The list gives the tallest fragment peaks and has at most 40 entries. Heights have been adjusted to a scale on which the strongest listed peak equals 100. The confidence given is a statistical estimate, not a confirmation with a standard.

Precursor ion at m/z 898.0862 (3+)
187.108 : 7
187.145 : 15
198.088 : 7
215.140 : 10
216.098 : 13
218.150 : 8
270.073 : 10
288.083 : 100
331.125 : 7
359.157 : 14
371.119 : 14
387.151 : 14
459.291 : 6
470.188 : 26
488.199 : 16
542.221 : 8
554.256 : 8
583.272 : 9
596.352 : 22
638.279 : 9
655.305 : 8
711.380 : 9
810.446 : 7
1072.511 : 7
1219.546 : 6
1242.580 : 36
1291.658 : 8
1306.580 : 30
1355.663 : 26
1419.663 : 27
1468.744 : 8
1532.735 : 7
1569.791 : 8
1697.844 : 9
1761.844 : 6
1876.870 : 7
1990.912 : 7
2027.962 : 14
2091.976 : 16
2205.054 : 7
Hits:
- DGDVTITNDGATILSM(ox)M(ox)DVDHQIAK, 99%
Modifications: oxidation on M16 and oxidation on M17; Chemical formula: C110H182N30O44S2; Mass error: +0.0 ppm; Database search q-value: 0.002; Protein match: T-complex protein 1 subunit epsilon (Cct5, P80316); Taxon: Mus musculus; Order not fixed by the main ion series: D1-D3, G10-T12, M17-D18, Q22-I23, A24-K25
Annotation: 187.145 (internal TI-CO); 198.088 (internal TN-H2O); 215.140 (internal TI); 216.098 (internal TN); 218.150 (y2); 270.073 (b3-H2O); 288.083 (b3); 331.125 (internal TND); 359.157 (a4); 387.151 (b4); 459.291 (y4); 470.188 (b5-H2O); 488.199 (b5); 583.272 (b6-H2O); 596.352 (y5); 711.380 (y6); 810.446 (y7); 1072.511 (y9); 1219.546 (y10); 1242.580 (y11-CH4SO); 1306.580 (y11); 1355.663 (y12-CH4SO); 1419.663 (y12); 1468.744 (y13-CH4SO); 1532.735 (y13); 1569.791 (y14-CH4SO); 1697.844 (y16-CH4SO); 1761.844 (y16); 1876.870 (y17); 1990.912 (y18); 2027.962 (y19-CH4SO); 2091.976 (y19); 2205.054 (y20)

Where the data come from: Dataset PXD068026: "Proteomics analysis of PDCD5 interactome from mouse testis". Species sampled: Mus musculus. Sample details: material: testis; genotype: wild type; extract: PDCD5 immunoprecipitate. The digesting enzyme was trypsin. Mass spectrometer used: Q Exactive Plus. Fragments with a clear isotope pattern were recalculated as singly charged ions.